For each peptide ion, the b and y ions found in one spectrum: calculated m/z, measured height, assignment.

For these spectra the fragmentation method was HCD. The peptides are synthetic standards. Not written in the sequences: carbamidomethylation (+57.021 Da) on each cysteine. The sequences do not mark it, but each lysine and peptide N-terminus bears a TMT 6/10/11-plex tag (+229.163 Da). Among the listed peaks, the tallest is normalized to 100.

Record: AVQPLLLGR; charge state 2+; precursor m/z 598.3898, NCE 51
175.1190/38 = y1
232.1404/11 = y2
301.2073/67 = b1
345.2245/8 = y3
400.2757/65 = b2
458.3085/6 = y4
528.3343/100 = b3
571.3926/2 = y5
625.3871/7 = b4
668.4454/9 = y6
738.4711/8 = b5
796.5040/1 = y7
895.5724/1 = y8

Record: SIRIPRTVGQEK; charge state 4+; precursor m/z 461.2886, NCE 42
253.1628/3 = y2++
293.6974/49 = b3++
317.2022/26 = b1
318.2133/11 = b6+++
350.2394/11 = b4++
351.8959/4 = b7+++
376.2757/100 = y1
398.7657/3 = b5++
430.2863/22 = b2
446.6120/6 = b10+++
489.6262/8 = b11+++
505.3183/83 = y2
572.3378/37 = y8++
586.3874/4 = b3
605.3851/31 = b9++
628.8798/15 = y9++
633.3769/8 = y3
669.4144/4 = b10++
690.3984/21 = y4
733.9357/8 = b11++

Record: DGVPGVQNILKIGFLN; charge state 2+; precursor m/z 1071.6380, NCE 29
345.1971/24 = b1
402.2186/13 = b2
501.2870/100 = b3
563.3188/1 = y5
598.3398/2 = b4
655.3613/4 = b5
754.4297/10 = b6
790.4822/45 = b11++
821.4981/21 = y13++
847.0243/55 = b12++
871.0323/1 = y14++
875.5350/16 = b13++
882.4882/4 = b7
920.5767/10 = y6
949.0692/28 = b14++
996.5312/4 = b8
1005.6113/29 = b15++
1033.6608/9 = y7
1109.6152/6 = b9
1146.7448/2 = y8
1222.6993/5 = b10
1260.7877/4 = y9
1388.8463/4 = y10
1544.9362/1 = y12
1579.9572/1 = b11
1641.9889/24 = y13
1798.0789/3 = y15

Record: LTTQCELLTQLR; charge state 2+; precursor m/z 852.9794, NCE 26
175.1190/36 = y1
288.2030/6 = y2
343.2543/100 = b1
416.2616/8 = y3
444.3019/31 = b2
517.3093/17 = y4
545.3496/21 = b3
630.3933/12 = y5
673.4082/24 = b4
743.4774/33 = y6
833.4388/11 = b5
872.5200/11 = y7
962.4814/39 = b6
1032.5507/25 = y8
1075.5656/38 = b7
1160.6093/22 = y9
1188.6495/38 = b8
1261.6569/32 = y10
1289.6973/18 = b9
1362.7046/90 = y11
1417.7559/11 = b10
1530.8398/23 = b11

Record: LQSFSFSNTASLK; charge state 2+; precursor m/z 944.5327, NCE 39
343.2543/91 = b1
376.2757/100 = y1
471.3128/68 = b2
489.3598/33 = y2
558.3448/41 = b3
576.3918/47 = y3
647.4290/22 = y4
705.4133/25 = b4
748.4766/17 = y5
792.4453/30 = b5
862.5195/11 = y6
939.5137/14 = b6
949.5516/17 = y7
1026.5458/11 = b7
1096.6200/9 = y8
1140.5887/12 = b8
1183.6520/14 = y9
1241.6364/10 = b9
1312.6735/8 = b10
1330.7205/6 = y10
1399.7056/9 = b11
1417.7524/8 = y11
1512.7896/2 = b12
1545.8110/5 = y12

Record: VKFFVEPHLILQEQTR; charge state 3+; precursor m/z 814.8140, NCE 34
175.1190/16 = y1
276.1666/4 = y2
329.2386/12 = b1
343.7519/4 = b2++
404.2252/10 = y3
417.2861/8 = b3++
490.8203/38 = b4++
540.3545/39 = b5++
569.3224/15 = y9++
604.8758/100 = b6++
617.8488/44 = y10++
653.4022/45 = b7++
661.3264/16 = y5
721.9316/77 = b8++
774.4105/44 = y6
778.4737/35 = b9++
833.5649/4 = b3
835.0157/19 = b10++
887.4945/63 = y7
891.5577/4 = b11++
955.5870/3 = b12++
980.6334/8 = b4
1000.5786/44 = y8
1057.6017/4 = y15++
1079.7018/9 = b5
1134.6615/7 = b15++
1137.6375/10 = y9
1208.7444/32 = b6
1234.6902/28 = y10
1363.7328/7 = y11

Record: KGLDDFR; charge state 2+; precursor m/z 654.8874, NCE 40
175.1190/17 = y1
322.1874/100 = y2
436.7839/5 = b4++
437.2143/12 = y3
494.2974/12 = b5++
567.8316/1 = b6++
587.4281/6 = b1
644.4496/3 = b2
722.3468/3 = y6
757.5336/2 = b3
872.5605/13 = b4
987.5875/28 = b5

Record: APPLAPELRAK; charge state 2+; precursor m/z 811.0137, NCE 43
301.2073/100 = b1
376.2757/44 = y1
398.2601/23 = b2
447.3128/48 = y2
471.8003/4 = y6++
495.3128/2 = b3
603.4139/5 = y3
608.3969/9 = b4
612.3873/15 = y9++
660.9137/8 = y10++
679.4340/5 = b5
716.4980/42 = y4
942.5934/24 = y6
1013.6305/13 = y7
1126.7146/11 = y8
1223.7673/24 = y9
1320.8201/28 = y10

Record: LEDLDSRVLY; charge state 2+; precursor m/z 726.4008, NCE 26
182.0812/1 = y1
295.1652/2 = y2
343.2543/5 = b1
472.2969/3 = b2
529.7876/9 = b7++
579.3218/6 = b8++
587.3238/22 = b3
635.8638/23 = b9++
637.3668/100 = y5
700.4079/4 = b4
752.3937/2 = y6
815.4348/99 = b5
865.4778/21 = y7
980.5048/4 = y8
1109.5474/7 = y9

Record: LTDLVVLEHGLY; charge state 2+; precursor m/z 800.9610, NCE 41
182.0812/2 = y1
343.2543/8 = b1
444.3019/4 = b2
489.2456/8 = y4
559.3289/59 = b3
625.3713/4 = b9++
653.8820/4 = b10++
672.4130/68 = b4
771.4814/100 = b5
870.5498/65 = b6
983.6339/20 = b7
1112.6764/18 = b8

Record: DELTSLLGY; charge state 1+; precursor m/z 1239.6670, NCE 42
345.1971/57 = b1
474.2397/100 = b2
587.3238/43 = b3
688.3715/32 = b4
775.4035/23 = b5
888.4876/2 = b6

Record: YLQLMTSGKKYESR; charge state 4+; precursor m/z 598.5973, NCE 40
175.1190/45 = y1
262.1510/100 = y2
391.1936/5 = y3
393.2336/86 = b1
442.6029/3 = y7+++
456.2610/3 = y5++
471.6136/1 = y8+++
505.2961/5 = y9+++
506.3176/74 = b2
548.9763/5 = y10+++
554.2569/7 = y4
586.6710/3 = y11+++
613.3774/4 = b10+++
629.3572/9 = y12+++
634.3762/93 = b3
634.8900/2 = y6++
663.4007/4 = y7++
667.0519/7 = y13+++
667.7319/7 = b11+++
706.9167/15 = y8++
710.7460/6 = b12+++
739.7567/12 = b13+++
740.9335/2 = b9++
747.4603/34 = b4
757.4406/24 = y9++
822.9608/18 = y10++
878.5007/6 = b5
879.5029/15 = y11++
943.5321/5 = y12++
979.5484/3 = b6
1000.0742/4 = y13++
1001.0941/3 = b11++

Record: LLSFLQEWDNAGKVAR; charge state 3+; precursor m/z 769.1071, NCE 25
175.1190/11 = y1
246.1561/3 = y2
343.2543/14 = b1
345.2245/1 = y3
380.2556/3 = y5++
415.7741/8 = y6++
456.3383/8 = b2
472.7956/100 = y7++
530.3090/3 = y8++
543.3704/4 = b3
623.3487/31 = y9++
687.8700/4 = y10++
690.4388/6 = b4
751.8993/4 = y11++
803.5228/8 = b5
808.4413/4 = y12++
881.9755/4 = y13++
925.4915/14 = y14++
931.5814/6 = b6
944.5839/3 = y7
981.0485/6 = b13++
982.0336/25 = y15++
1030.5826/3 = b14++
1059.6108/4 = y8
1060.6240/15 = b7
1066.1012/17 = b15++
1245.6902/3 = y9
1246.7034/1 = b8
1361.7302/23 = b9